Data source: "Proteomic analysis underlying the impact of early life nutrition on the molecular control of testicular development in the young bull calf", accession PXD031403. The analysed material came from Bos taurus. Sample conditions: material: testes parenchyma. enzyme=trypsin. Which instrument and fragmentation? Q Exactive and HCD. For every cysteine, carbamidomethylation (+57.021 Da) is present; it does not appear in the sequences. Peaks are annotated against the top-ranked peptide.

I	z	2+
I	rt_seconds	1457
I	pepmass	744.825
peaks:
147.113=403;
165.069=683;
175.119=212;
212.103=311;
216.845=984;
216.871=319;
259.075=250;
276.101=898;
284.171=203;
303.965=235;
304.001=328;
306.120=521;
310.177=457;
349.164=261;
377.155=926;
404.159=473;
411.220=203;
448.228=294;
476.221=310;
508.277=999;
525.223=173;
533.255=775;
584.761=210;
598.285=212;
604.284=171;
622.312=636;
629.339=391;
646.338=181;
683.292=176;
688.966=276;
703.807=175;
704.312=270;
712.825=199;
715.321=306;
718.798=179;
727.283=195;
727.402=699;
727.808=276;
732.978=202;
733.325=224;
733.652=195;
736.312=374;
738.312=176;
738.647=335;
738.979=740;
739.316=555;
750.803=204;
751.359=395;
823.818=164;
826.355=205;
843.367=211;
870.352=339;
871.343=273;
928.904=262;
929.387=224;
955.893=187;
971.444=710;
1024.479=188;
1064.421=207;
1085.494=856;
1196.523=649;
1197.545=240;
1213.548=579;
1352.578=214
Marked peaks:
* 147.113 = y1
* 310.177 = y2
* 411.220 = y3
* 508.277 = y4
* 622.312 = y5
* 751.359 = y6
* 971.444 = y8
* 1085.494 = y9
* 1213.548 = y10
* 276.101 = b2
* 404.159 = b3
* 1196.523 = y10-NH3
* 212.103 = b2-CH4SO
* 259.075 = b2-NH3
* 712.825 = p-CH4SO 2+
* 736.312 = p-NH3 2+
Best hit: M[Oxidation]QQNGYENPTYK
Estimated confidence: 99%
Modified residues: oxidation on M1
Intensity explained: 35%
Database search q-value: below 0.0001
Source protein: Amyloid-beta A4 protein (APP, A0A3Q1LUG2)
Location: 752-763
Order taken from the database: M1-Q2, G5-Y6